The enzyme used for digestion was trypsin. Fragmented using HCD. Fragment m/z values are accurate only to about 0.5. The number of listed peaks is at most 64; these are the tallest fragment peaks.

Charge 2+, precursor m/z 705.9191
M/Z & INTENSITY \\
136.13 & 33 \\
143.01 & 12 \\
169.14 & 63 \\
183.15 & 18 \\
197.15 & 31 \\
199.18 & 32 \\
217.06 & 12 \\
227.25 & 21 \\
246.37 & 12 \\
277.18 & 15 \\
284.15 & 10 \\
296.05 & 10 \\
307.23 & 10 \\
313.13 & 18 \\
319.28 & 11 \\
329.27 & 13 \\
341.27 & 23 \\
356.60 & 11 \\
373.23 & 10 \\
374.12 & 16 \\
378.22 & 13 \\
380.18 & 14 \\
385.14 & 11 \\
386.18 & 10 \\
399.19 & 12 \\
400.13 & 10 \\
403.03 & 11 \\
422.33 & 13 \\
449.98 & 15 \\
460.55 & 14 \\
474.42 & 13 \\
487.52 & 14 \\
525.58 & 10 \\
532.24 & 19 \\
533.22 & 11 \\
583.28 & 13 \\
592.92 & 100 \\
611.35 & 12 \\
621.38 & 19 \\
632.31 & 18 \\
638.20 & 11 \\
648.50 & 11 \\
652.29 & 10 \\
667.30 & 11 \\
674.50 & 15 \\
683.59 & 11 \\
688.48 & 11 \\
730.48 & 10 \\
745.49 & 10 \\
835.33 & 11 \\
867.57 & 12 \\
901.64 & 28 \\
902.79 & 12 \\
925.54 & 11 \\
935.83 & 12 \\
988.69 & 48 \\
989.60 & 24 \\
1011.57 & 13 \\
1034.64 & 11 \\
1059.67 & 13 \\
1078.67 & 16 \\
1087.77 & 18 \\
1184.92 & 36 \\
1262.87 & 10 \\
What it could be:
  LIPVSGNQAASLLK 99%
Monoisotopic mass: 1409.8242 Da
Mass error: -0.4 ppm
Matched intensity: 31%
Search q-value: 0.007
Protein match: Immunogenic protein (DR_1649, Q9RTV5)
Organism: Deinococcus radiodurans
Precursor neutral mass: 1409.824 Da
Order taken from the database: G6-N7, Q8-A10, S11-K14
Fragment assignments:
  199.18 a2
  227.25 b2
  460.55 y4
  592.92 y12^2+
  730.48 y7
  901.64 y9
  902.79 y9 13C
  988.69 y10
  989.60 y10 13C
  1087.77 y11
  1184.92 y12